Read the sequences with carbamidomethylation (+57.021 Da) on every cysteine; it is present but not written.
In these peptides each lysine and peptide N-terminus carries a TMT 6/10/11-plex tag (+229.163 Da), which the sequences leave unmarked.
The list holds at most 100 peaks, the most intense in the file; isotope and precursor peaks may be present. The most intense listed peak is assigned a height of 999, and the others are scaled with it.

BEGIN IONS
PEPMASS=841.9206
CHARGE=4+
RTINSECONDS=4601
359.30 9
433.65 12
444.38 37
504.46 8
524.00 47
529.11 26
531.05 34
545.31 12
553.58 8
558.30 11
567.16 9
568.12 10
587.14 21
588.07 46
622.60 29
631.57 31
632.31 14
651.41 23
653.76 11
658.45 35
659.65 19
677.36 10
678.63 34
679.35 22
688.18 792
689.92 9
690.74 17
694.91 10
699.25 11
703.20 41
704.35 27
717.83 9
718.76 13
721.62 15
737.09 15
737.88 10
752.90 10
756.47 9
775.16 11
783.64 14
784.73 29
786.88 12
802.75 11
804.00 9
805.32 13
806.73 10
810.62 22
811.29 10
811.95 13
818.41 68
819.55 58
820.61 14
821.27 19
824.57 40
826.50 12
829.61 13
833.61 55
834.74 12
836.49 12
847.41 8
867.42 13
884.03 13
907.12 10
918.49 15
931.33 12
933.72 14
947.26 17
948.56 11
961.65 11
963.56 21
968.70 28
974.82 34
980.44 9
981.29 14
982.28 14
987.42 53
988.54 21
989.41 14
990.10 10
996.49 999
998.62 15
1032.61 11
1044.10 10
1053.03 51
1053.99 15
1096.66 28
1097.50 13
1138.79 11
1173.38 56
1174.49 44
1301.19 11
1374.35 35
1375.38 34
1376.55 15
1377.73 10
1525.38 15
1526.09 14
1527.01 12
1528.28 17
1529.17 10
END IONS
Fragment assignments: 531.05 y5; 1173.38 y13; 587.14 y13²⁺; 651.41 y14²⁺; 529.11 b3; 688.18 b12²⁺; 1096.66 b20²⁺; 1174.49 y13 13C
Peptide call: DLASTGSQGSQLPPPQAQAQPSGTGGSVSGPDR (prob. 0.90)
PTMs: only the fixed ones | Calculated mass: 3363.6494 Da | Precursor error: +1.2 ppm | Explained intensity: 27% | Bonds covered: 5 of 32 | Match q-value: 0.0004 | Source protein: Interferon regulatory factor 2-binding protein 1 (Irf2bp1, Q8R3Y8) | Position in protein: 79-111 | Measured neutral mass: 3363.653 Da

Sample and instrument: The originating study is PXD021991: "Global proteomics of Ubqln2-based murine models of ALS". Species in the dataset: Homo sapiens and Mus musculus. Enzyme: trypsin. Fragmented by CID. Expect fragment mass errors of up to 0.5 m/z.